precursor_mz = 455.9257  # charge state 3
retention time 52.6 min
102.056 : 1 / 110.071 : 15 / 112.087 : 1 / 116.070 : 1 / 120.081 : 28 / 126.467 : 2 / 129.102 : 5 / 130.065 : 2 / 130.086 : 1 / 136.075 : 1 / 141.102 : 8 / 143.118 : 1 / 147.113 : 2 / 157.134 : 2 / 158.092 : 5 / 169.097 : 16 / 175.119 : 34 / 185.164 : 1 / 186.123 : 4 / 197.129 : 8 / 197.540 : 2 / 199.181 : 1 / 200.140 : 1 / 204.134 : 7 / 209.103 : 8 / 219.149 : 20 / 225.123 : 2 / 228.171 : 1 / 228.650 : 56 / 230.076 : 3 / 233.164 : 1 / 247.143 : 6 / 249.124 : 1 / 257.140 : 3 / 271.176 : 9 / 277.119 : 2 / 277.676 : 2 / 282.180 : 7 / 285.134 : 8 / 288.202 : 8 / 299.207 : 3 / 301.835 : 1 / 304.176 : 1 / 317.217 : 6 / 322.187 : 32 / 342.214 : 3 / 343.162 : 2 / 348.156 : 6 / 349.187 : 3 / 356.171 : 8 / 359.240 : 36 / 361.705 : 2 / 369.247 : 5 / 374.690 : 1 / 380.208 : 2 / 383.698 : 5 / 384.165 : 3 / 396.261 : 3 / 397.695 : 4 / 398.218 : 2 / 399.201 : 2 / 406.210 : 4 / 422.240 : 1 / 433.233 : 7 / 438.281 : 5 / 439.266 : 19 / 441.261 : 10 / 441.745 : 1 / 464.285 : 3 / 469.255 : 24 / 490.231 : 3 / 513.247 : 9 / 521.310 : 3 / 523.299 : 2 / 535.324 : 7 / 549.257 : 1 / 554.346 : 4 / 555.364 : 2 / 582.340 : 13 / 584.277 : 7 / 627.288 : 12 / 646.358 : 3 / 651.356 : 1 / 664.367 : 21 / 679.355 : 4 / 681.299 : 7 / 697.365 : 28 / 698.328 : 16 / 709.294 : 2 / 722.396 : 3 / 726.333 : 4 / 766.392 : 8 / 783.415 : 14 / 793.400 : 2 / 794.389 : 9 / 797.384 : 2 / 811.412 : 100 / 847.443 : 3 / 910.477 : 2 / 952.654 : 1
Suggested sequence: IAHFLDNVPALR (0.99)
PTMs: none
Chemical formula: C63H100N18O16
Mass error: -0.9 ppm
Backbone bonds with an ion: 9 of 11
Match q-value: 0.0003
From protein: Mannose-6-phosphate isomerase (SMACR_06928, A0A8S8ZS65)
Residues: 104-115
Species: Sordaria macrospora
Specificity: one end was not made by the enzyme
Residues whose order the peaks leave open: I1-H3
What each peak is:
811.412  b(7)
228.650  y(4)++
359.240  y(3)
175.119  y(1)
322.187  b(3)
697.365  b(6)
120.081  imm(F)
469.255  b(4)
439.266  y(4)-NH3
169.097  int. PA
110.071  imm(H)
783.415  a(7)
582.340  b(5)
441.261  a(4)
794.389  b(7)-NH3
271.176  y(2)-NH3
513.247  int. HFLD
356.171  int. AHF
288.202  y(2)
197.129  int. VP
285.134  int. HF
209.103  int. AH
141.102  int. PA-CO
282.180  int. PAL
438.281  y(4)-H2O
158.092  y(1)-NH3
554.346  a(5)
397.695  b(7)-NH3++
406.210  b(7)++
679.355  b(6)-H2O
490.231  int. FLDN
230.076  int. DN
257.140  int. HF-CO
342.214  y(3)-NH3
349.187  b(6)++
555.364  y(5)
157.134  a(2)
910.477  b(8)
793.400  b(7)-H2O
398.218  int. HFL
343.162  int. LDN
304.176  b(3)-H2O
112.087  imm(R-NH3)

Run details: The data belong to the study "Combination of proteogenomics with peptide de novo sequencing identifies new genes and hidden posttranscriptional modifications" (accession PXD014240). The sample analysed here came from Sordaria macrospora. Recorded for this sample: strain: R19027 (wild type); genotype: wild type; genome: PRJNA391581; material: mycelium; time: 7 days; medium: BMM liquid medium; method: trypsin digestion, pH 8. The protein sample was treated with trypsin for digestion.